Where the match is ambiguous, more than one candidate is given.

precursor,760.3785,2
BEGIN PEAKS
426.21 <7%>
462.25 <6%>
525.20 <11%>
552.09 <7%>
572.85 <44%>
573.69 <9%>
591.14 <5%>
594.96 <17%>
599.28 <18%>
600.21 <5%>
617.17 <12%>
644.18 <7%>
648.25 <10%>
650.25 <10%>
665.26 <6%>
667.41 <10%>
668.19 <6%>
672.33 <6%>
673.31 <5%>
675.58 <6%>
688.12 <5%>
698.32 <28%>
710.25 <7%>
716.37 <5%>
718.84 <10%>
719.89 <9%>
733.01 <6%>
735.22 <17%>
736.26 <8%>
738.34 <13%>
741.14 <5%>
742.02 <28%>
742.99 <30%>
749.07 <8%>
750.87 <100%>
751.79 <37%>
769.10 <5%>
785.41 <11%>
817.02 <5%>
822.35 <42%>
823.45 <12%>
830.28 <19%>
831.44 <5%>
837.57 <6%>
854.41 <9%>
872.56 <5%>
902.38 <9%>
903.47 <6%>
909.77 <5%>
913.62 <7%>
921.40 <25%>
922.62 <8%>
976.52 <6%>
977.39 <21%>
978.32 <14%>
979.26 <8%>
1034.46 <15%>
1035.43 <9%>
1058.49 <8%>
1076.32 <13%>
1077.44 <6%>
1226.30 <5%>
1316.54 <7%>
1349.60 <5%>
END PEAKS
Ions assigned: 462.25 = y4 | 591.14 = y5 | 599.28 = b6 | 600.21 = b6 13C | 648.25 = y6 | 698.32 = b7 | 735.22 = y7 | 736.26 = y7 13C | 785.41 = b8 | 822.35 = y8 | 823.45 = y8 13C | 854.41 = b9-H2O | 872.56 = b9 | 921.40 = y9 | 1034.46 = y10 | 1035.43 = y10 13C | 1058.49 = b11 | 1316.54 = b13 | 1349.60 = y13
Interpretation: AVSDILVSSGEEEGK
Estimated probability: 99%
Competing matches: none in contention
Error: +0.7 ppm
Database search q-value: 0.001
Protein: Acetylornithine transaminase (KP509_32G040400, A0A8T2QUC5)
Location: 45-59
Taxon: Ceratopteris richardii
Precursor neutral mass: 1518.742 Da
Specificity: one end was not made by the enzyme
Order not fixed by the main ion series: A1-V2, S3-I5, G14-K15

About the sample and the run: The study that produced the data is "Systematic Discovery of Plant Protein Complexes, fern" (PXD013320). Sample source (organism): Ceratopteris richardii. Digestion protease: trypsin. Acquisition instrument: Orbitrap Fusion. Fragment m/z values are accurate only to about 0.5.